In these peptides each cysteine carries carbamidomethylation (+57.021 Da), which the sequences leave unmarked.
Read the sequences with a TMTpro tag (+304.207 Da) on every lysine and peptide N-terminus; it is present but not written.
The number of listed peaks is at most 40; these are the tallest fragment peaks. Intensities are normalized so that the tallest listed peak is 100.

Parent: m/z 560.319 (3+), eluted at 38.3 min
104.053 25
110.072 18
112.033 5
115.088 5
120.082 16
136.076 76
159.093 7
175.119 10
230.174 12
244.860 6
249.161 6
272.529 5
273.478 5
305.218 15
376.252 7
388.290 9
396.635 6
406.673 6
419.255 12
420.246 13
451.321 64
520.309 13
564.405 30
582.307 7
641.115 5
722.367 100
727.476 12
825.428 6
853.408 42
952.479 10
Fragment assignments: 451.321 -> y1 +K, 564.405 -> y2 +L, 727.476 -> y3 +Y, 419.255 -> b1 +N, 520.309 -> b2 +T, 722.367 -> b4 +SD, 853.408 -> b5 +M, 952.479 -> b6 +V, 104.053 -> imm(M), 136.076 -> imm(Y), 305.218 -> cleaved tag
Top candidate: NTSDMVYLK
Conf.: 0.99
Alternative assignments: none found
Modified residues: only the fixed ones; Elemental formula: C62[13C]14H125N13[15N]4O22S; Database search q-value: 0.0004; Source protein: Disks large homolog 3 (Dlg3, P70175); Measured neutral mass: 1677.935 Da; Residues whose order the peaks leave open: S3-D4

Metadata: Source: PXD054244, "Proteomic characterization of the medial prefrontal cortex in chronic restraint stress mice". Species of origin: Mus musculus. Conditions of this sample: material: medial prefrontal cortex. Digestion enzyme: trypsin. MS used: Orbitrap Fusion Lumos.